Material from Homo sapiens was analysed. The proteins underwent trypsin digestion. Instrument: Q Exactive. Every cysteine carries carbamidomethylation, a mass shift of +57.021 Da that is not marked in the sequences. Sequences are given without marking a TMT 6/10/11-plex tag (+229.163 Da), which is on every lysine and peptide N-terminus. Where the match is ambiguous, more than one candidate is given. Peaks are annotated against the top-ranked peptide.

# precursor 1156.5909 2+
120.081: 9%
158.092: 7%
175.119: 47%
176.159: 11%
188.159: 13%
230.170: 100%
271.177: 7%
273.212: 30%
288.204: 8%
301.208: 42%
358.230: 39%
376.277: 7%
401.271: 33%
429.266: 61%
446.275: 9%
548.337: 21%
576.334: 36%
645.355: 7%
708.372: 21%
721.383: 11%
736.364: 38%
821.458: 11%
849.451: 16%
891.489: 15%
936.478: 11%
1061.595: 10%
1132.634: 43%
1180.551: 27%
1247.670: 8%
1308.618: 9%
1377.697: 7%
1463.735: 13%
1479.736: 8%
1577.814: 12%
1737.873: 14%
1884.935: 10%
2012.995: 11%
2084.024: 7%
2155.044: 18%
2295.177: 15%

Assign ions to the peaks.
ion	m/z
imm(F)	120.081
y1-NH3	158.092
y1	175.119
cleaved tag	230.170
y2-NH3	271.177
a1	273.212
y2	288.204
b1	301.208
b2	358.230
a3	401.271
b3	429.266
y4	446.275
a4	548.337
b4	576.334
a5	708.372
y7	721.383
b5	736.364
a6	821.458
b6	849.451
y9	891.489
b7	936.478
y11	1061.595
y12	1132.634
b9	1180.551
y13	1247.670
b11	1308.618
y15	1463.735

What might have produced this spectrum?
{"AGAFCLSEDAGLGISSTASLR": "99%"}

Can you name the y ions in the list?
y1, y2, y4, y7, y9, y11, y12, y13 and y15.

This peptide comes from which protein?
Pregnancy zone protein (PZP, P20742), residues 773 to 793 (not unique: other genes encoding it, 1).

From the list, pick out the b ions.
b1, b2, b3, b4, b5, b6, b7, b9 and b11.